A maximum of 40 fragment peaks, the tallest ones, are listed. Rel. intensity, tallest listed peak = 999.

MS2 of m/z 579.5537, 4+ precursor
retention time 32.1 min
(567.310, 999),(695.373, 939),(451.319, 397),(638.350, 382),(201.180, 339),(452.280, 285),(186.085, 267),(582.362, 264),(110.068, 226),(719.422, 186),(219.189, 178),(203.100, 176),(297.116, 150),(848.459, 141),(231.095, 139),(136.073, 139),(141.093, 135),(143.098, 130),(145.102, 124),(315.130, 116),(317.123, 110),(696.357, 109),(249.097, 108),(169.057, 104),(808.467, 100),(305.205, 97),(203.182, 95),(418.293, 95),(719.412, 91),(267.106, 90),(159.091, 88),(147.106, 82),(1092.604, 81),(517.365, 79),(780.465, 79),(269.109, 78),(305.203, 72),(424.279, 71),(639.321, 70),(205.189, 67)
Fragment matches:
451.32,y1
582.36,y2
719.42,y3
848.46,y4
1092.60,y6
452.28,b1
567.31,b2
638.35,b3
695.37,b4
424.28,a1
269.11,int HM
315.13,int EGQ
Candidates: {"(itraq8)-FDAGLTEGQMIEHMK(itraq8)": "99%"}
PTMs: an iTRAQ 8-plex tag on the N-terminus and an iTRAQ 8-plex tag on K15
Elemental formula: C87[13C]14H163N25[15N]2O30S2
Mass error: -2.3 ppm
Backbone bonds with an ion: 9 of 14
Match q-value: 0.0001

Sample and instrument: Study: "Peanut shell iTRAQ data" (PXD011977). This sample is of Arachis hypogaea origin. Protein cleavage by trypsin. Instrument of acquisition: TripleTOF 5600.